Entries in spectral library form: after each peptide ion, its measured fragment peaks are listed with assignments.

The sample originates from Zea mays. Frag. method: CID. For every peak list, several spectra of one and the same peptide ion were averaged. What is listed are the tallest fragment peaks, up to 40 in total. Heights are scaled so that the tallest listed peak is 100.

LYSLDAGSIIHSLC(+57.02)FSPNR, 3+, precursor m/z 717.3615
[249.155,25%] (a2)
[277.149,17%] (b2)
[316.145,3%] (internal SLD)
[346.170,9%] (b3-H2O)
[364.180,15%] (b3)
[386.209,4%] (y3)
[426.191,2%]
[431.259,3%]
[449.269,3%] (a4)
[459.253,6%] (b4-H2O)
[473.240,4%] (y4)
[477.264,3%] (b4)
[479.206,3%] (internal YSLD)
[550.244,3%]
[559.256,6%] (y9++)
[574.279,3%] (b5-H2O)
[592.289,7%] (b5)
[615.798,5%] (y10++)
[619.300,3%]
[620.306,6%] (y5)
[626.305,4%]
[644.316,2%]
[645.316,3%] (b6-H2O)
[663.326,4%] (b6)
[672.340,4%] (y11++)
[679.658,4%] (y18+++)
[711.348,13%] (parent-H2O+++)
[744.365,24%] (y13++)
[779.883,24%] (y14++)
[780.336,10%] (y6)
[828.891,3%]
[837.396,46%] (y15++)
[893.418,5%] (y7)
[893.937,23%] (y16++)
[928.447,5%] (y17-H2O++)
[937.453,100%] (y17++)
[980.449,12%] (y8)
[1018.984,17%] (y18++)
[1117.507,10%] (y9)
[1230.590,4%] (y10)
Match confidence: 99%

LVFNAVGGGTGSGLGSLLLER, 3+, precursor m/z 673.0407
[304.157,5%] (y2)
[333.150,6%] (internal FNA)
[334.133,4%]
[417.238,15%] (y3)
[474.262,4%] (b4)
[500.280,3%]
[517.306,5%] (a5)
[528.272,7%] (b5-NH3)
[530.321,30%] (y4)
[541.267,4%]
[545.300,18%] (b5)
[569.259,4%]
[616.372,4%] (a6)
[627.339,6%] (b6-NH3)
[628.409,4%]
[643.404,19%] (y5)
[644.367,14%] (b6)
[678.356,5%] (y15-H2O++)
[684.361,4%] (b7-NH3)
[686.326,3%]
[701.386,3%] (b7)
[730.435,29%] (y6)
[758.411,4%] (b8)
[769.445,7%] (y7-H2O)
[770.436,4%] (y7-NH3)
[787.456,100%] (y7)
[815.424,4%] (b9)
[842.498,6%]
[886.533,6%]
[900.538,14%] (y8)
[901.530,12%] (y8 M+1)
[916.475,3%] (b10)
[957.559,18%] (y9)
[973.496,4%] (b11)
[1044.592,7%] (y10)
[1070.611,7%]
[1099.540,6%] (b13-H2O)
[1101.615,6%] (y11)
[1117.548,8%] (b13)
[1217.673,5%]
Match confidence: 99%